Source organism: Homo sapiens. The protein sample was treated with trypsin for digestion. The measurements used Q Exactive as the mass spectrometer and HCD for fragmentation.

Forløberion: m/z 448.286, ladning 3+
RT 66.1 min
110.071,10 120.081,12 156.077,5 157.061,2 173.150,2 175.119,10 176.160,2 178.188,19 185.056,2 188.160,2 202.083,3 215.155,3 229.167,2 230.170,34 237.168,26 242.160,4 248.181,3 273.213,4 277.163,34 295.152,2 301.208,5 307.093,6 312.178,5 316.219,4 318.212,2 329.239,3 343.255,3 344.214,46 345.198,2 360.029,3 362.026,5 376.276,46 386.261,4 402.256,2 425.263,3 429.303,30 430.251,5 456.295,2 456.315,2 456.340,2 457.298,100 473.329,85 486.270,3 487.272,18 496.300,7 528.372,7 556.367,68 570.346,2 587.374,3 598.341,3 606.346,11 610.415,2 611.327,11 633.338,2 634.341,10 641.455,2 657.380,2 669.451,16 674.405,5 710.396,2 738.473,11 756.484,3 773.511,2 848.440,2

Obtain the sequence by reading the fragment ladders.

Converting the precursor at m/z 448.286 (3+) to neutral mass gives 1341.836 Da.

With water plus a proton (19.018) as the starting point, the y ladder from the C-terminus reads:
y1 376.276: +357.258 = K(+229.16)
y2 473.329: +97.053 = P
y3 587.374: +114.045 = N
y4 674.405: +87.031 = S
Between the last y ion and the whole peptide (MH+): 668.44 = residues not identified by this step

b ions, from the N-terminus, starting at a proton (1.007):
b1 344.214: +343.207 = N with the terminal +229.16
b2 457.298: +113.084 = L/I
b3 556.367: +99.069 = V
b4 669.451: +113.084 = L/I
b5 756.484: +87.033 = S
Taking water and the last b ion from MH+ leaves 568.35 = residues not identified by this step

So the match is [TMT6plex]-NIVLSNPK[TMT6plex], and its mass works out to 1341.839 Da. Telling L from I takes more than these masses.

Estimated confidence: 99%
Explained peaks: 376.276 y1, 473.329 y2, 237.168 y2^2+, 587.374 y3, 674.405 y4, 344.214 b1, 457.298 b2, 556.367 b3, 669.451 b4, 756.484 b5, 570.346 y3-NH3, 657.380 y4-NH3, 738.473 b5-H2O, 316.219 a1, 429.303 a2, 528.372 a3, 641.455 a4, 202.083 internal SN, 230.170 cleaved tag